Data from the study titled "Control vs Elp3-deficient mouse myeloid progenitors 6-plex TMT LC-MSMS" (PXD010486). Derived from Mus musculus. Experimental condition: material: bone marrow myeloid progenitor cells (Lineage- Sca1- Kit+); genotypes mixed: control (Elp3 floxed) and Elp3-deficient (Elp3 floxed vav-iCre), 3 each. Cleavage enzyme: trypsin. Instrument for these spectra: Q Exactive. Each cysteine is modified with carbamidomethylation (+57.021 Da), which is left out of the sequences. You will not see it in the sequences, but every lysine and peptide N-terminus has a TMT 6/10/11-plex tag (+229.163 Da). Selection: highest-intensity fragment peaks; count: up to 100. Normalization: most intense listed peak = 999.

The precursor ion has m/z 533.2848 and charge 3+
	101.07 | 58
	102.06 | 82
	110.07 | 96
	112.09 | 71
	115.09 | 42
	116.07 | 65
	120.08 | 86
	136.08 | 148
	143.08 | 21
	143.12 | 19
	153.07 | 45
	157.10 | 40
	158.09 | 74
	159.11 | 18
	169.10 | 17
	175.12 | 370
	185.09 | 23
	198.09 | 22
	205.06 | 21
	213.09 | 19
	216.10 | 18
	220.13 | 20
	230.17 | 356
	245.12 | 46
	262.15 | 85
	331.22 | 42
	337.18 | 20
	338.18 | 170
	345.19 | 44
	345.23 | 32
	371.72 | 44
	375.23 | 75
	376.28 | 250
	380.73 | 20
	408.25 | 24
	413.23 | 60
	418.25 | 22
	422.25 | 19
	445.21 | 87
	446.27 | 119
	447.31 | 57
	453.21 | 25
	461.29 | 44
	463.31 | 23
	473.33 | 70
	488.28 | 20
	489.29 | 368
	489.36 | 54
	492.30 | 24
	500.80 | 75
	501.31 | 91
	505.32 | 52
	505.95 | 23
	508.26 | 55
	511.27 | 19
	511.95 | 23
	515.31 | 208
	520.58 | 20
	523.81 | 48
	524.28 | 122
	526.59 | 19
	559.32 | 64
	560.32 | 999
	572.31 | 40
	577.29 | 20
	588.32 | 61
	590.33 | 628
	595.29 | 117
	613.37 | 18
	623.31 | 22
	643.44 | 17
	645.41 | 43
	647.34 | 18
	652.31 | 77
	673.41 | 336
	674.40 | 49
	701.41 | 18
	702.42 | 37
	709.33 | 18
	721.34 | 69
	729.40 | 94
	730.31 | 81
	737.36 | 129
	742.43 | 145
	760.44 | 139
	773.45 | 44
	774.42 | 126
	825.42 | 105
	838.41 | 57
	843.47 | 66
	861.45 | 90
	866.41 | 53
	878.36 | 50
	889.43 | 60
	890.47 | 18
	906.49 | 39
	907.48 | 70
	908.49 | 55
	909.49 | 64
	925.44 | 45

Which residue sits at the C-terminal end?
Arginine, R.

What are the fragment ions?
imm(R-NH3) 112.09, internal AA-CO 115.09, internal AA 143.08, y1-NH3+ 158.09, y1+ 175.12, internal GSA-H2O 198.09, internal M(+15.99)G 205.06, internal GSA 216.10, cleaved tag 230.17, y2-NH3+ 245.12, y2+ 262.15, b1+ 331.22, y3+ 375.23, b2+ 418.25, y4+ 446.27, a3+ 461.29, b3+ 489.29, precursor-CH4SO+++ 511.95, b4+ 560.32, y6-H2O+ 572.31, y6+ 590.33, a5+ 645.41, b5+ 673.41, y7+ 737.36, b6-H2O+ 742.43, b6+ 760.44, y8-CH4SO+ 774.42, y8+ 838.41, b7-H2O+ 843.47, y9-CH4SO+ 861.45, y9+ 925.44

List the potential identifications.
TSAALSTM(+15.99)GSAISR (secure)

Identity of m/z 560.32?
It is b4+ at m/z 560.32: the first 4 residues (TSAA), charge 1+.

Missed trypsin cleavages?
None.

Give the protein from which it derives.
Tumor protein D54 (Tpd52l2, Q9CYZ2), residues 140 to 153.